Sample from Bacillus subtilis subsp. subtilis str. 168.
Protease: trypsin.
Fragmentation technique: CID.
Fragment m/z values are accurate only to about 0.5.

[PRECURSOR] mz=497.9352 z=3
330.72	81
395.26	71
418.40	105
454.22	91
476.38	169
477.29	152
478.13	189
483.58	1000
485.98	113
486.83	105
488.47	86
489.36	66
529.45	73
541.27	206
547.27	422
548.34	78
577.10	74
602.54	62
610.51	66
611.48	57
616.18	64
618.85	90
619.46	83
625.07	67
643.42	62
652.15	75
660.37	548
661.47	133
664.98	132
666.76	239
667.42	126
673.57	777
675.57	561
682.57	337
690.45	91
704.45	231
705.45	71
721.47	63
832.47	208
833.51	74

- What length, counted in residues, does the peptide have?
  Residue count: 11.

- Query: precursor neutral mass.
  1490.784 Da [(m/z − 1.00728) × 3].

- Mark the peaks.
  418.40 -> y3 +RDK, 547.27 -> y4 +E, 660.37 -> y5 +I, 330.72 -> y5(2+), 476.38 -> y7(2+) +YQ, 618.85 -> y9(2+) +RE, 675.57 -> y10(2+) +I, 704.45 -> b5, 832.47 -> b6 +Q, 673.57 -> b10(2+), 548.34 -> y4 iso1, 661.47 -> y5 iso1, 705.45 -> b5 iso1, 833.51 -> b6 iso1

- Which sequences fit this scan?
  - [Carbamyl]-VIREYQIERDK (90%)

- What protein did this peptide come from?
  Repressor Rok (rok, O34857), residues 22 to 32.